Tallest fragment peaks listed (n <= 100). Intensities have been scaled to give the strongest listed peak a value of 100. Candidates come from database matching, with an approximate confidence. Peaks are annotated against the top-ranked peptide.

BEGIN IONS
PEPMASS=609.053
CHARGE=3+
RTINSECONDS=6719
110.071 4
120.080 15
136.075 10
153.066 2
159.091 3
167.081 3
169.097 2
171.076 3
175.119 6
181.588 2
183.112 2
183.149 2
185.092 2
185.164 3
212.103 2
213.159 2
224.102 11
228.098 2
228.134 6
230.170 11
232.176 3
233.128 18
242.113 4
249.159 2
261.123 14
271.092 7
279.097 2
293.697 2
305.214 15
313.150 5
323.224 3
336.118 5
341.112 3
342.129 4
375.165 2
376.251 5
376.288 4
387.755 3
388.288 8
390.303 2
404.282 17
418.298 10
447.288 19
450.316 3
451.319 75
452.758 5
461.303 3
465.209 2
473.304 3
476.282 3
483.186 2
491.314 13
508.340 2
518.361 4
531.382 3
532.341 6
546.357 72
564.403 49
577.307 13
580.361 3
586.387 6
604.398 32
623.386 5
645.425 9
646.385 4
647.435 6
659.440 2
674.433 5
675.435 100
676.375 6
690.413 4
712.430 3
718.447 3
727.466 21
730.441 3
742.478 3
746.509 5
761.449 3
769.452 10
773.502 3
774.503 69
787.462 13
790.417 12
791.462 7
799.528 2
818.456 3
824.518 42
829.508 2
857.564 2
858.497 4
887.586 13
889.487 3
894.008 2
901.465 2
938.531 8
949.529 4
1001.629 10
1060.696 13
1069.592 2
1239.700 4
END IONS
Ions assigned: {"451.319": "y1 +K[TMTpro]", "564.403": "y2 +I", "727.466": "y3 +Y", "824.518": "y4 +P", "404.282": "b1 +[TMTpro]-V", "491.314": "b2 +S", "604.398": "b3 +L", "675.435": "b4 +A", "774.503": "b5 +V", "887.586": "b6 +L", "1001.629": "b7 +N", "473.304": "b2-H2O", "586.387": "b3-H2O", "376.288": "a1", "647.435": "a4", "746.509": "a5", "185.164": "internal-VL-CO", "212.103": "internal-NP", "213.159": "internal-VL", "228.134": "internal-LN", "233.128": "internal-PY-CO", "261.123": "internal-PY", "375.165": "internal-NPY", "136.075": "imm Y", "305.214": "whole tag"}
Call: [TMTpro]-VSLAVLNPYIK[TMTpro] [0.99]
Mods: a TMTpro tag on the N-terminus and a TMTpro tag on K11 | Elemental formula: C74[13C]14H147N15[15N]4O21 | Monoisotopic mass: 1824.1370 Da | Protein match: ATP synthase peripheral stalk subunit OSCP, mitochondrial (Atp5po, Q9DB20) | Position in protein: 74-84 | Species: Mus musculus | Residues the ladder does not order: none
Probably mixed in: [TMTpro]-GTDVNVFTTILTSR (3+), giving y1 175.119, y4 476.282, y6 690.413, y7 791.462, y8 938.531

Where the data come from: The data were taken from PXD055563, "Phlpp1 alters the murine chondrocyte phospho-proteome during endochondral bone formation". Species of origin: Mus musculus. The sample: material: chondrocytes; extract: total protein (unenriched); fraction: 02. The proteins were cleaved with trypsin. Data were collected on Orbitrap Fusion Lumos.